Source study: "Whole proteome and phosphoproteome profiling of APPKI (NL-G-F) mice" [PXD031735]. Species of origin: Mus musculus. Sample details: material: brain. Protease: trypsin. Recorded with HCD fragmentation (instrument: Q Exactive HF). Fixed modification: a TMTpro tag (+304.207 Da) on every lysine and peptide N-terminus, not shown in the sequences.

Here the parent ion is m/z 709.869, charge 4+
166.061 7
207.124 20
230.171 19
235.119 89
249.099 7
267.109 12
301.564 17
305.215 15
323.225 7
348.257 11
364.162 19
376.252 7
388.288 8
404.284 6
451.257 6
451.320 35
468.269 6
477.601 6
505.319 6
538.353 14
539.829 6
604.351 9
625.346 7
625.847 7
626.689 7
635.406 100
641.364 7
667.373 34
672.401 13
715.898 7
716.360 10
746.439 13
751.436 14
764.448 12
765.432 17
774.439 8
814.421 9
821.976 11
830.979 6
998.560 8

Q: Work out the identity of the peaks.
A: 305.215 -> tag ion; 348.257 -> a1+; 364.162 -> int PHE; 376.252 -> b1+; 451.257 -> y5++; 451.320 -> y1+; 505.319 -> b4++; 538.353 -> y2+; 539.829 -> b5-H3PO4++; 604.351 -> b6-H3PO4++; 635.406 -> y3+; 716.360 -> b8-H3PO4++; 746.439 -> y4-H2O+; 764.448 -> y4+; 814.421 -> b10-H3PO4++; 998.560 -> y6+

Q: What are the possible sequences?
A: ANSKS[+79.9663]EGS[+79.9663]PVLPHEPSK - 0.90; or ANS[+79.9663]KSEGS[+79.9663]PVLPHEPSK - 0.10
Same sequence; the site is what is uncertain.

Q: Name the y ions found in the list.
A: y1, y2, y3, y4, y5 and y6.

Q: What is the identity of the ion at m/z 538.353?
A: The peak at m/z 538.353 is the ion y2+, which here means the last 2 residues (SK), charge 1+.

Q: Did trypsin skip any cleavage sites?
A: The enzyme failed to cut after K4, giving a count of 1.